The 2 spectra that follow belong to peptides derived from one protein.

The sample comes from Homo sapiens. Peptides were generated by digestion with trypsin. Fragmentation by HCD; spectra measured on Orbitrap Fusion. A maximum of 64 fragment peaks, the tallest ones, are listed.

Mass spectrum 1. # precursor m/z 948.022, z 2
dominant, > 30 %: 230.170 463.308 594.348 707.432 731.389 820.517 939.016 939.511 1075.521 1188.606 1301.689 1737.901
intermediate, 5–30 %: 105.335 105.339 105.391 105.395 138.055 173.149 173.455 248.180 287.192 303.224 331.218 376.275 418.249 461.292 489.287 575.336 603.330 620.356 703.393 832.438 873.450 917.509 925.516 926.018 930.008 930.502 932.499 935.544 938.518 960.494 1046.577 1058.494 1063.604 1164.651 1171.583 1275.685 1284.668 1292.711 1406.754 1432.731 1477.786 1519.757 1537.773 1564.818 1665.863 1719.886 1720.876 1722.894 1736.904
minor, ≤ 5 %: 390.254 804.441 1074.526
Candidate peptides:
#1 (tmt)-TSANQTQDIIMSK(tmt): 99%
Fragment assignments:
| m/z | ion |
|---|---|
| 376.275 | y1 |
| 463.308 | y2 |
| 594.348 | y3 |
| 707.432 | y4 |
| 820.517 | y5 |
| 935.544 | y6 |
| 1063.604 | y7 |
| 1164.651 | y8 |
| 1292.711 | y9 |
| 1406.754 | y10 |
| 1477.786 | y11 |
| 1564.818 | y12 |
| 331.218 | b1 |
| 418.249 | b2 |
| 489.287 | b3 |
| 603.330 | b4 |
| 731.389 | b5 |
| 832.438 | b6 |
| 960.494 | b7 |
| 1075.521 | b8 |
| 1188.606 | b9 |
| 1301.689 | b10 |
| 1432.731 | b11 |
| 1519.757 | b12 |
| 1046.577 | y7-NH3 |
| 1275.685 | y9-NH3 |
| 1058.494 | b8-NH3 |
| 1171.583 | b9-NH3 |
| 1284.668 | b10-NH3 |
| 303.224 | a1 |
| 390.254 | a2 |
| 461.292 | a3 |
| 575.336 | a4 |
| 703.393 | a5 |
| 804.441 | a6 |
| 932.499 | a7 |
| 939.016 | precursor-H2O++ |
| 939.511 | precursor-NH3++ |
| 230.170 | tag ion |

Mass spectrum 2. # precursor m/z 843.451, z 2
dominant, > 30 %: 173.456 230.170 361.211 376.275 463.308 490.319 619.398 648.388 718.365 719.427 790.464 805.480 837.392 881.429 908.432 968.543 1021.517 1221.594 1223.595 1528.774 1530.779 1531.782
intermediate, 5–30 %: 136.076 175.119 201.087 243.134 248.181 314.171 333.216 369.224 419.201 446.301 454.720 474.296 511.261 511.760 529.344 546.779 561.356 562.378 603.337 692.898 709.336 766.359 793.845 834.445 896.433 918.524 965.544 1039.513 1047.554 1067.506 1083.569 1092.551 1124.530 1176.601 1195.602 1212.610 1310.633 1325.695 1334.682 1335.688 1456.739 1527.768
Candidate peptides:
#1 (tmt)-MIEDYWGVSK(tmt): 99%
Fragment assignments:
| m/z | ion |
|---|---|
| 376.275 | y1 |
| 463.308 | y2 |
| 562.378 | y3 |
| 619.398 | y4 |
| 805.480 | y5 |
| 968.543 | y6 |
| 1083.569 | y7 |
| 1212.610 | y8 |
| 1325.695 | y9 |
| 361.211 | b1 |
| 474.296 | b2 |
| 603.337 | b3 |
| 718.365 | b4 |
| 881.429 | b5 |
| 1067.506 | b6 |
| 1124.530 | b7 |
| 1223.595 | b8 |
| 1310.633 | b9 |
| 333.216 | a1 |
| 446.301 | a2 |
| 1039.513 | a6 |
| 1195.602 | a8 |
| 834.445 | precursor-H2O++ |
| 243.134 | int. IE |
| 136.076 | imm. Y |
| 230.170 | tag ion |

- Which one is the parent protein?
  Dynein axonemal heavy chain 3 (DNAH3, Q8TD57).